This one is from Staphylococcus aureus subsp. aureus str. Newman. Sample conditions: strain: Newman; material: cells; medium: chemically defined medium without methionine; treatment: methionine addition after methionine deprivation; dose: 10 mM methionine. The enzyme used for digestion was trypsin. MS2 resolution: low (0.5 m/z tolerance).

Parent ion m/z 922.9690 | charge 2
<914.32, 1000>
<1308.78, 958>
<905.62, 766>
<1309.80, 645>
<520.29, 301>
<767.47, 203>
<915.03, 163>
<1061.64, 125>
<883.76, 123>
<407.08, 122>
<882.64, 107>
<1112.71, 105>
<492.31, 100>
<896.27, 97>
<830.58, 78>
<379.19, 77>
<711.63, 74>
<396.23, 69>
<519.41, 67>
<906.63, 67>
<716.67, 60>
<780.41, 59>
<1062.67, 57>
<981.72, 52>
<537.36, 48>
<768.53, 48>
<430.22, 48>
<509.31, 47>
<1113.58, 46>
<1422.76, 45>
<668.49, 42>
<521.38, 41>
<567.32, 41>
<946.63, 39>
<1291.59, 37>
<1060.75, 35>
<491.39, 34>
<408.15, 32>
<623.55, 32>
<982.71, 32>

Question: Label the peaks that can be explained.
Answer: 430.22 y4+; 567.32 y5+; 668.49 y6+; 767.47 y7+; 882.64 y8+; 981.72 y9+; 491.39 y9++; 1112.71 y10+; 1308.78 y12+; 711.63 y13++; 830.58 y15++; 537.36 b5+; 407.08 b4-NH3+; 519.41 b5-H2O+; 520.29 b5-NH3+; 716.67 b7-NH3+; 946.63 b9-NH3+; 1060.75 b10-H2O+; 1061.64 b10-NH3+; 396.23 a4+; 509.31 a5+; 914.32 precursor-H2O++; 408.15 b4-NH3+ isotope; 521.38 b5-NH3+ isotope; 768.53 y7+ isotope; 982.71 y9+ isotope; 1062.67 b10-NH3+ isotope; 1113.58 y10+ isotope; 1309.80 y12+ isotope

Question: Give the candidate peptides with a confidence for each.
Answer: QGTHLPVMVDVTHSTGR[+10.0083]
Probability correct: 99%

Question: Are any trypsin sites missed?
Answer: It has none.

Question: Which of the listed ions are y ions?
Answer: y4, y5, y6, y7, y8, y9, y10, y12, y13 and y15.